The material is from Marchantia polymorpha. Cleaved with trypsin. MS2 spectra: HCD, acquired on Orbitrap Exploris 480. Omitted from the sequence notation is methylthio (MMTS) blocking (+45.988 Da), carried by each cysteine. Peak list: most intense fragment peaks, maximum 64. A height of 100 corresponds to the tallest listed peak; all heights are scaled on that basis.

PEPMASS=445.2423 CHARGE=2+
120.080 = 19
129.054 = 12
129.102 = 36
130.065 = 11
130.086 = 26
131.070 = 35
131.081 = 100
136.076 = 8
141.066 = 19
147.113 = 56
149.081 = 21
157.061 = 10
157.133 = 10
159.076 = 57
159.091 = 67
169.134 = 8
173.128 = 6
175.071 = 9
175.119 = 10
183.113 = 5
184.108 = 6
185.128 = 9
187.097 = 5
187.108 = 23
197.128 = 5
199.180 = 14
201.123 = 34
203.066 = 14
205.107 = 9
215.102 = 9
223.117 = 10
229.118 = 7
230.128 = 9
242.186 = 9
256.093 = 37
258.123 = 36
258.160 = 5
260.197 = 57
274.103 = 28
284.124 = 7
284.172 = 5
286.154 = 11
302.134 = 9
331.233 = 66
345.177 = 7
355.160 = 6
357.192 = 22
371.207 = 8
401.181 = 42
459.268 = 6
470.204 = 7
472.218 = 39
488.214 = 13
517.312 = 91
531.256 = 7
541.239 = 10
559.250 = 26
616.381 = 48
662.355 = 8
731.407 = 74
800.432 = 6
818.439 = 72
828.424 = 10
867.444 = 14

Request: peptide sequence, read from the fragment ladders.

In neutral form, the 2+ precursor at m/z 445.2423 has a mass of 888.470 Da.

With water plus a proton (19.018) as the starting point, the y ladder from the C-terminus reads:
y1 147.113: +128.095 = K
y2 260.197: +113.084 = L/I
y3 331.233: +71.036 = A
y4 517.312: +186.079 = W
y5 616.381: +99.069 = V
y6 731.407: +115.026 = D
y7 818.439: +87.032 = S
MH+ minus the last y ion: 71.04 = A

b fragments, read from the N-terminus, starting with one proton (1.007):
b2 159.076: +158.069 = maybe A + S, or G + T; order not shown
b3 274.103: +115.027 = D
b5 559.250: +285.147 = maybe E + R, or V + W; order not shown
Last b -> MH+ - H2O (whole peptide): 312.22 = maybe R + R

With a calculated mass of 888.471 Da, ASDVWALK is the matched peptide. The steps do not tell L from I, so the letters chosen there are not shown by the ladders.

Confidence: high, 99%
Fragment matches:
* 147.113 = y1
* 260.197 = y2
* 331.233 = y3
* 517.312 = y4
* 616.381 = y5
* 731.407 = y6
* 818.439 = y7
* 159.076 = b2
* 274.103 = b3
* 559.250 = b5
* 129.102 = y1-H2O
* 130.086 = y1-NH3
* 242.186 = y2-H2O
* 800.432 = y7-H2O
* 141.066 = b2-H2O
* 256.093 = b3-H2O
* 355.160 = b4-H2O
* 541.239 = b5-H2O
* 131.081 = a2
* 531.256 = a5
* 157.133 = internal AL-CO
* 175.071 = internal SD-CO
* 185.128 = internal AL
* 187.108 = internal DV-CO
* 203.066 = internal SD
* 215.102 = internal DV
* 230.128 = internal WA-CO
* 258.123 = internal WA
* 258.160 = internal VW-CO
* 284.124 = internal SDV-H2O
* 286.154 = internal VW
* 302.134 = internal SDV
* 357.192 = internal VWA
* 371.207 = internal WAL
* 401.181 = internal DVW
* 472.218 = internal DVWA
* 488.214 = internal SDVW
* 159.091 = immonium W